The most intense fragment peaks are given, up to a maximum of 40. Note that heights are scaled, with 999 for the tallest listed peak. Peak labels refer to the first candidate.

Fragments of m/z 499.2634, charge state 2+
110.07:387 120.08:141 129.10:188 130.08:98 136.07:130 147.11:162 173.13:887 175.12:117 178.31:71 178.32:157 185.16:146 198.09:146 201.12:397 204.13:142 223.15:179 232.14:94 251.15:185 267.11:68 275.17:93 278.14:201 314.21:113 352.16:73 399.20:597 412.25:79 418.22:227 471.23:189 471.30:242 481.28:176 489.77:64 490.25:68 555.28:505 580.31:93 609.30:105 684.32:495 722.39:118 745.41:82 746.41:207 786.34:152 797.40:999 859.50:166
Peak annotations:
175.12	y1 +R
232.14	y2 +G
418.22	y3 +W
555.28	y4 +H
278.14	y4^2
684.32	y5 +E
797.40	y6 +L
399.20	y6^2
201.12	b2 +SI
314.21	b3 +L
580.31	b5 +EH
173.13	a2
267.11	internal-EH
110.07	imm(H)
Peptide candidates:
#1 SILEHWGR: almost certain
Mods: none
Monoisotopic mass: 996.5141 Da
Matched intensity: 59%
Measured neutral mass: 996.512 Da
Termini: one end was not made by the enzyme
Order taken from the database: S1-I2

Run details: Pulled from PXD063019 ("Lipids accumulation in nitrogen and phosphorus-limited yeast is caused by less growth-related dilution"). Organisms in this study: Yarrowia lipolytica and Rhodotorula toruloides. The sample: strain: IFO0880; material: cells; method: label-free data-dependent acquisition, Orbitrap Fusion Lumos. Enzyme used for proteolysis: trypsin. Fragmentation type: HCD.